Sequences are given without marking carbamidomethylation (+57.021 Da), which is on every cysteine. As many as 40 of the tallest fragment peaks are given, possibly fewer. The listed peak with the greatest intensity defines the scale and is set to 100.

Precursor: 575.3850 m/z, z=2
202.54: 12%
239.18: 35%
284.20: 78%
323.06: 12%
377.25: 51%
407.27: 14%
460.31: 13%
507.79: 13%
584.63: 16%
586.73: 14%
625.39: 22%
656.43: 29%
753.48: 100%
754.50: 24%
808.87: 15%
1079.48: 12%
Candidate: VALLPPVLK(+72.02)K (0.35) / VALLPPVLKK(+72.02) (0.05)
Measured neutral mass: 1148.755 Da
Fragment annotation for the first candidate:
- 284.20: b_3
- 377.25: y_6²⁺
- 407.27: internal LPPV
- 460.31: y_3
- 656.43: y_5
- 753.48: y_6

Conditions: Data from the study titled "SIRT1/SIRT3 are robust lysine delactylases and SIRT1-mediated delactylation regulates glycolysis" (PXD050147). Organism: Homo sapiens. Sample conditions: strain: HepG2; material: cells; health: hepatoblastoma; genotype: SIRT1 knockout; extract: lysine lactylation peptide enrichment (pan anti-Kla). Peptides were generated by digestion with trypsin. MS instrument: Q Exactive HF | fragmentation: HCD.